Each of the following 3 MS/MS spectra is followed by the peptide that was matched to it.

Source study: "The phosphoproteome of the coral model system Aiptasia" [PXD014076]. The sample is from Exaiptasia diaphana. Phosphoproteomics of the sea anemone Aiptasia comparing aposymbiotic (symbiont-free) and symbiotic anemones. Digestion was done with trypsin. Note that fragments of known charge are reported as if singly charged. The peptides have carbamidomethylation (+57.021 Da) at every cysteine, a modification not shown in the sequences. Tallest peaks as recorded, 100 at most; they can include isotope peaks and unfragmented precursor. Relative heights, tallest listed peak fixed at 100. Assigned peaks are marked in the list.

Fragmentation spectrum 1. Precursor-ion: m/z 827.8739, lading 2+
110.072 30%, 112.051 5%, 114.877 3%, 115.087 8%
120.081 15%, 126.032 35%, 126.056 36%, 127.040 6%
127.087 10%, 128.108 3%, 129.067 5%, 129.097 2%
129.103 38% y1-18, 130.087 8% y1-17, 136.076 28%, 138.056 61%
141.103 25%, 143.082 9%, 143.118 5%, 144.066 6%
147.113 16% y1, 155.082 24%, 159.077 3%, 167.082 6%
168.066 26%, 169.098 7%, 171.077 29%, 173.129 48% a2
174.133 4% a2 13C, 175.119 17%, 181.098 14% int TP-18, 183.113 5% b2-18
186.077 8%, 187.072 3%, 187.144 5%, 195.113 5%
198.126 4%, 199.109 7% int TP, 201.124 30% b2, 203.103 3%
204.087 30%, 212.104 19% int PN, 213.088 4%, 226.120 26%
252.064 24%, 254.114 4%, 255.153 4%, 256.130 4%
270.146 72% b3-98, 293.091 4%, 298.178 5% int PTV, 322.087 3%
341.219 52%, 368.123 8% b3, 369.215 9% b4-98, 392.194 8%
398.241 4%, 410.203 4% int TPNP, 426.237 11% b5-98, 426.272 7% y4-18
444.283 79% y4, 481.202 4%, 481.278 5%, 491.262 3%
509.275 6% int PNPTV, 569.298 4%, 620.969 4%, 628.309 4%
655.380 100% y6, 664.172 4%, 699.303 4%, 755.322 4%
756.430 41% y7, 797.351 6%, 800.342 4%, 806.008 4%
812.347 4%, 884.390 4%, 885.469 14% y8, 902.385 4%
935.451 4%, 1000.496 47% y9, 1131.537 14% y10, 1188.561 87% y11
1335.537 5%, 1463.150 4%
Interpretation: SIS(+79.97)VGMDETPNPTVK
Confidence: 0.90
Also possible: S(+79.97)ISVGMDETPNPTVK (0.05)
Localization is not certain.

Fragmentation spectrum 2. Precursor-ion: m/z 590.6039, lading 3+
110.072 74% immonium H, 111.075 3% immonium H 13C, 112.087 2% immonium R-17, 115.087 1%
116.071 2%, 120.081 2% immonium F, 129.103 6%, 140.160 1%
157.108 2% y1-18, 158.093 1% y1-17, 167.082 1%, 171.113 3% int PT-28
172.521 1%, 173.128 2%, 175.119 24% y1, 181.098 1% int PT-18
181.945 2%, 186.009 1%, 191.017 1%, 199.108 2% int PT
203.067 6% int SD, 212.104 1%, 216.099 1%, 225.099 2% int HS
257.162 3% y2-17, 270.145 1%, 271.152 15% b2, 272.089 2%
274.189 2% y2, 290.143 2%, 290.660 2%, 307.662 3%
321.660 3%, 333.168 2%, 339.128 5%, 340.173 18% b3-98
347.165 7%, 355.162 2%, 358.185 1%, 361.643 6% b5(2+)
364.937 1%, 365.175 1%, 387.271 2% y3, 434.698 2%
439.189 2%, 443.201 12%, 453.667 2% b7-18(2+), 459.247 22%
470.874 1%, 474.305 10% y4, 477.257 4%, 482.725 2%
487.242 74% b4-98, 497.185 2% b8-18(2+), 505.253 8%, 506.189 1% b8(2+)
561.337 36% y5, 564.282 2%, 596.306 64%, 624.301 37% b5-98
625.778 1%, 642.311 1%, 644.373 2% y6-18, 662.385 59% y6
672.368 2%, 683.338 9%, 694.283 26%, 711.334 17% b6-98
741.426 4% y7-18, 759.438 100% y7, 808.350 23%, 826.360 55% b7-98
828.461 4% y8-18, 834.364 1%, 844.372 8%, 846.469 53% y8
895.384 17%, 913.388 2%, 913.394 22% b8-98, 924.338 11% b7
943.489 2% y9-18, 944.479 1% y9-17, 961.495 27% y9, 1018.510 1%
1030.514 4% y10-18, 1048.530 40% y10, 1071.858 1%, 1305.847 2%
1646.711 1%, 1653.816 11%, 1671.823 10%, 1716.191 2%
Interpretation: RNS(+79.97)FHSDSPTSSLVR
Confidence: 0.98

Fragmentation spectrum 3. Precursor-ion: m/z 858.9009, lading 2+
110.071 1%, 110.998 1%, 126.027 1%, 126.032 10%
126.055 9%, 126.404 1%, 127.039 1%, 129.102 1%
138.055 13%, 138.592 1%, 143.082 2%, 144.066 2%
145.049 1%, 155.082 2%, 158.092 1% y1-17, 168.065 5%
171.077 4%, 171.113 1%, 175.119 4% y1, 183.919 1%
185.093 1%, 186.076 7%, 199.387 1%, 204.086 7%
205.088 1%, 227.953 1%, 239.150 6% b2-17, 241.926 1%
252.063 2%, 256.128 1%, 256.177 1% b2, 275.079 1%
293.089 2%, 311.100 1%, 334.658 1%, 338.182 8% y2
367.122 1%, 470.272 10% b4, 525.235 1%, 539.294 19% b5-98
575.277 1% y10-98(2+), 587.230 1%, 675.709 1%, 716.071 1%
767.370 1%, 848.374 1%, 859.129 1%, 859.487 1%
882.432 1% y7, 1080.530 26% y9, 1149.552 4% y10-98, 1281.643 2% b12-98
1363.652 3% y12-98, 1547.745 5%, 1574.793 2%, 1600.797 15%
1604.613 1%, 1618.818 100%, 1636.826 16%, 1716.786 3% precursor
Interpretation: VRVDS(+79.97)PTTQVSEYR
Confidence: 0.90